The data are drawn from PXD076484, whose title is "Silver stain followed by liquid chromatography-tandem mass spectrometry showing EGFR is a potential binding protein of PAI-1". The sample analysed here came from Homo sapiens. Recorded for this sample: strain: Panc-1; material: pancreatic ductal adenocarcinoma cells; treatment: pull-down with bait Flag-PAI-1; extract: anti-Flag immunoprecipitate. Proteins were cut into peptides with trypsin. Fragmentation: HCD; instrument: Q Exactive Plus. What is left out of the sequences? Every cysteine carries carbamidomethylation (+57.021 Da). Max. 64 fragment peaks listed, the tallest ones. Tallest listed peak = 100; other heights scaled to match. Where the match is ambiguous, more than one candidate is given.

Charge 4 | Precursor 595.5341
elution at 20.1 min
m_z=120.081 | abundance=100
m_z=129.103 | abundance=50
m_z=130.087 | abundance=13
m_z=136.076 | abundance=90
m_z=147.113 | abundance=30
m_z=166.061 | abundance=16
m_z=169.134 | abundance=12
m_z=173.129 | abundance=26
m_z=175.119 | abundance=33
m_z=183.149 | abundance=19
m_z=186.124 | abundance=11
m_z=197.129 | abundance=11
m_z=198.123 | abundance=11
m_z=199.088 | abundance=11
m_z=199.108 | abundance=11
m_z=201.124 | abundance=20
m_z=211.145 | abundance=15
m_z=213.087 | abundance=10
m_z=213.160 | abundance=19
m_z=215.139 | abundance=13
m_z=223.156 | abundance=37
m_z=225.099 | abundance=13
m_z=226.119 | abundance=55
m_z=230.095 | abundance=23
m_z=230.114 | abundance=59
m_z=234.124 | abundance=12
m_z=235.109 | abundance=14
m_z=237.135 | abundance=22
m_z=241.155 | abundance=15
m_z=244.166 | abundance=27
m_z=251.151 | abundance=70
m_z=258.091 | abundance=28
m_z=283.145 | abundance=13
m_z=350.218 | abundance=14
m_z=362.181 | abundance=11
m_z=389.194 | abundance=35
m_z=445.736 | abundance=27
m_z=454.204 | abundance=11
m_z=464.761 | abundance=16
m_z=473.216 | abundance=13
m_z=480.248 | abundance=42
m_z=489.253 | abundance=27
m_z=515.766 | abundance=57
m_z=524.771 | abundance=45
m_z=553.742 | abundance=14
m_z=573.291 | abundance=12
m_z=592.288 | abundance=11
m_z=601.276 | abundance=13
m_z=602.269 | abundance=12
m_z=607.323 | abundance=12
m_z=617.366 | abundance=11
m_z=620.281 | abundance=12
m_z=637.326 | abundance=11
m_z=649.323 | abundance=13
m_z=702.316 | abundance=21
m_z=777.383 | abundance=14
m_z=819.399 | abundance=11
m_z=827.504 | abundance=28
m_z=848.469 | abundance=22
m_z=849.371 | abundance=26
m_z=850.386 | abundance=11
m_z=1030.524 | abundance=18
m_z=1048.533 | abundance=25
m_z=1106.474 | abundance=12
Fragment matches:
y2+ +PN 230.114
y4+ +SH 454.204
y5+ +F 601.276
y6+ +T 702.316
y9+ +PCF 1106.474
y9++ 553.742
b2+ +LH 251.151
b5+ +NFH 649.323
b6+ +Q 777.383
b6++ 389.194
b7++ +L 445.736
b8++ +S 489.253
b9+ +A 1048.533
b9++ 524.771
b10++ +P 573.291
b11++ +Q 637.326
y2-NH3+ 213.087
b8-H2O++ 480.248
b9-H2O+ 1030.524
b9-H2O++ 515.766
a2+ 223.156
internal LS-CO 173.129
internal PQ-CO 198.123
internal LS 201.124
internal SH 225.099
internal PQ 226.119
internal PC-CO 230.095
internal FS 235.109
internal PC 258.091
internal TFSH 473.216
imm F 120.081
What it could be: {"LHNFHQLSAPQPCFTFSHPN": "secure"}
Mods: only the fixed ones
Molecular formula: C108H151N31O29S
Calculated mass: 2378.1015 Da
Mass error: +2.4 ppm
Cleavages seen: 12 of 19
Protein match: Protein arginine N-methyltransferase 5 (PRMT5, O14744)
Species: Homo sapiens
Specificity: one end was not made by the enzyme
Order not shown by the fragments: L1-H2, N3-H5, P12-F14, S17-H18, P19-N20